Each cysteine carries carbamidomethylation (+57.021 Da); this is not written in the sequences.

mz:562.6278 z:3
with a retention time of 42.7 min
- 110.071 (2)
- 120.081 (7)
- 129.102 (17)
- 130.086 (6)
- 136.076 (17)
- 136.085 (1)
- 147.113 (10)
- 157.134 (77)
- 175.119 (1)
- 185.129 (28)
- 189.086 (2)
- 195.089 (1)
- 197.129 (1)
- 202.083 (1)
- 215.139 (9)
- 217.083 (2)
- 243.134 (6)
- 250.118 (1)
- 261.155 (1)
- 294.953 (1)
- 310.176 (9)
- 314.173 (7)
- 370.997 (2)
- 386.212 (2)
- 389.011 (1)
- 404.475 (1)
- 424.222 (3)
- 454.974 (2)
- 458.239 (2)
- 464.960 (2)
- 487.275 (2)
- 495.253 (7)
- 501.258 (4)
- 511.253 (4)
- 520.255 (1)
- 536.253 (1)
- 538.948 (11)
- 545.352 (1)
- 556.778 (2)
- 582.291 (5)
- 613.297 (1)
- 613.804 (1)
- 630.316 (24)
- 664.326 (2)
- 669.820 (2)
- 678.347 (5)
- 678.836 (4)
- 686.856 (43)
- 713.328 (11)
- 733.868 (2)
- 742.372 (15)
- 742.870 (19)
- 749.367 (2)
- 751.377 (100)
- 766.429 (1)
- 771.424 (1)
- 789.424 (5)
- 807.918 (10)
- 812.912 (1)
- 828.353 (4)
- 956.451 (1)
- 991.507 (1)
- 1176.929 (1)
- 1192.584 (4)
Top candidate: ALELFRKDMASNYK 0.99
Precursor error: +0.5 ppm
Explained intensity: 88%
Backbone bonds with an ion: 13 of 13
Source protein: Myoglobin (MB, P02144)
Location: 135-148
Precursor neutral mass: 1684.862 Da
Peak labels:
ion	m/z
y1	147.113
y2	310.176
y3	424.222
y4	511.253
y5	582.291
y6	713.328
y7	828.353
y8	956.451
y9^2	556.778
y10^2	630.316
y11^2	686.856
y11^3	458.239
y12^2	751.377
y12^3	501.258
y13^2	807.918
y13^3	538.948
b2	185.129
b3	314.173
b8^2	487.275
y1-18	129.102
y1-17	130.086
y11-17^2	678.347
y12-18^2	742.372
y12-17^2	742.870
a2	157.134
internal SN	202.083
internal LE-28	215.139
internal LE	243.134
internal LFRK	545.352
imm F	120.081
imm Y	136.076

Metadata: The sample was taken from Homo sapiens. Cleaved with trypsin. The experiment used HCD for fragmentation.